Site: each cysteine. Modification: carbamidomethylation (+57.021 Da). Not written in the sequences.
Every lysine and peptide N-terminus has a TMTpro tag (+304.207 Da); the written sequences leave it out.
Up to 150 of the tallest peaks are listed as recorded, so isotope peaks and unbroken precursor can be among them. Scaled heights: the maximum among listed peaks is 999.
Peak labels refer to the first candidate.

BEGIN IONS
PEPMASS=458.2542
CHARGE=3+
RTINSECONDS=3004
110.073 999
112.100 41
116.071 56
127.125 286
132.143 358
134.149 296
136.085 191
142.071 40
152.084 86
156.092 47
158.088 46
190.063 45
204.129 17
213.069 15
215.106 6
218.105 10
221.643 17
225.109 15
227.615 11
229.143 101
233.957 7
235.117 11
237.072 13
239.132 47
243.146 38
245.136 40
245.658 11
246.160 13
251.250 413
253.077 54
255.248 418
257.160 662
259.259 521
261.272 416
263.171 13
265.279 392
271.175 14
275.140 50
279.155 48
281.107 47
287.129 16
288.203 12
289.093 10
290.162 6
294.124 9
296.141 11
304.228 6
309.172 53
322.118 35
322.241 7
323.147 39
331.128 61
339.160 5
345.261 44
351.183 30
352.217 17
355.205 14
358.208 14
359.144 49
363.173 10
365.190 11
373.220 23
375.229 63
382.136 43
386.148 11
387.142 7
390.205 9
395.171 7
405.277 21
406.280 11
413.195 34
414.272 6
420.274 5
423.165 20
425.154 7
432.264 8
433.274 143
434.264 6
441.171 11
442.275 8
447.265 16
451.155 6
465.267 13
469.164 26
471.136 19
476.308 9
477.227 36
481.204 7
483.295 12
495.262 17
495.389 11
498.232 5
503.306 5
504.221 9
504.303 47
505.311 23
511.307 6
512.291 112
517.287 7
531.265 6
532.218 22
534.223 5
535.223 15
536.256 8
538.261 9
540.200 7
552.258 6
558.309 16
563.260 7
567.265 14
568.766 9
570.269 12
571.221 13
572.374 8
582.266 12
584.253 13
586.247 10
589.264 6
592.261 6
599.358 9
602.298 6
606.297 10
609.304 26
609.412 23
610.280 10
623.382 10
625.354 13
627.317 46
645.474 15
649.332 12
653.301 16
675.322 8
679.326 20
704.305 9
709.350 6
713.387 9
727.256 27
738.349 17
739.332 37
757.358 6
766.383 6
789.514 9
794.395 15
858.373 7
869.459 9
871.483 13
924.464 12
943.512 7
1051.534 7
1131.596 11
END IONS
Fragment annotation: 110.073: H immonium, 127.125: reporter, 132.143: reporter, 134.149: reporter, 271.175: y2-NH3, 288.203: y2, 358.208: y3-NH3, 375.229: y3, 382.136: internal EDH, 405.277: a1, 406.280: a1 13C, 433.274: b1, 469.164: internal EDHS, 476.308: a2, 495.262: y4-NH3, 504.303: b2, 505.311: b2 13C, 512.291: y4, 609.304: y5-H2O, 610.280: y5-NH3, 627.317: y5, 738.349: y6-H2O, 739.332: y6-NH3, 869.459: y7
Interpretation: QALEDHSIR
Chance of being right: 99%
Chemical formula: C52[13C]7H98N16[15N]2O19
Error: -1.7 ppm

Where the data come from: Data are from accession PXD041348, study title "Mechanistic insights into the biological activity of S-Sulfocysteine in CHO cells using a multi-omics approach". Sampled organism(s): Cricetulus griseus. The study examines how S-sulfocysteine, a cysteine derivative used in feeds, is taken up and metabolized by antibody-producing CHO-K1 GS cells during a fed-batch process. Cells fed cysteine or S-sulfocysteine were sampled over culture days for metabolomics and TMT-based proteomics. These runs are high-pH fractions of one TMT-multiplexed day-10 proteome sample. Recorded for this sample: run type: fraction series; strain: CHO-K1 GS; material: cells; extract: tryptic peptides, high pH reversed-phase fraction; fraction: fraction 1. Cleavage enzyme: trypsin. Spectra from timsTOF Pro.